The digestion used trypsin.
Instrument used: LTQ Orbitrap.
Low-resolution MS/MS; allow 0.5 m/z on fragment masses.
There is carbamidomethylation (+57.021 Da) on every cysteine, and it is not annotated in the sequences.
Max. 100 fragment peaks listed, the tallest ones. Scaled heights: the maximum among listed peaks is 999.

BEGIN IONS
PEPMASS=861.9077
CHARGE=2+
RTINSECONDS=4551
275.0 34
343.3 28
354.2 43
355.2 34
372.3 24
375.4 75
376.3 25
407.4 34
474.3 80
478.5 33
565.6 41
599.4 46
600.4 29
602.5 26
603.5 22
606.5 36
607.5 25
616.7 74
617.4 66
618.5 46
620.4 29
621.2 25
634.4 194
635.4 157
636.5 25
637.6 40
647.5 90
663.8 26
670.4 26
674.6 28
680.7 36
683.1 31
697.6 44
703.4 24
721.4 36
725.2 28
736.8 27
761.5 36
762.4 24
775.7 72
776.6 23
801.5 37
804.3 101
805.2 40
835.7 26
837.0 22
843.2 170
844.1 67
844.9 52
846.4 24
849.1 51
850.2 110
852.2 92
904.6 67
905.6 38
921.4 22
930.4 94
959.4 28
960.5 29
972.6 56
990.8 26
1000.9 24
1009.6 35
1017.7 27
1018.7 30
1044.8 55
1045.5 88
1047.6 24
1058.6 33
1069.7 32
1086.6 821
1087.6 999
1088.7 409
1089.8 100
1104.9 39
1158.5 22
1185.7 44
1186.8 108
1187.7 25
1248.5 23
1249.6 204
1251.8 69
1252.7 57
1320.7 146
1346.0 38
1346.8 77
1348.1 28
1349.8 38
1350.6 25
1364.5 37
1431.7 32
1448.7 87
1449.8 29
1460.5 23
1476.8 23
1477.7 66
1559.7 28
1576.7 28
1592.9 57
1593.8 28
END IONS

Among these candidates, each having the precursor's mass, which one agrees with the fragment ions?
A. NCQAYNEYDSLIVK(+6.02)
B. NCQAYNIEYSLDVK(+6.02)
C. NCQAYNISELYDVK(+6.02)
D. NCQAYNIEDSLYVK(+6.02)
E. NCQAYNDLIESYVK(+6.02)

A, sequence NCQAYNEYDSLIVK(+6.02). Number of matched b and y ions: 15 for A, 10 for B, 10 for C, 10 for D and 10 for E.

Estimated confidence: very strong
Assignments:
275.0,b2
474.3,b4
478.5,y4
565.6,y5
843.2,y7
844.1,y7+i
972.6,y8
1086.6,y9
1158.5,b9
1249.6,y10
1320.7,y11
1431.7,y12-NH3
1448.7,y12
1449.8,y12+i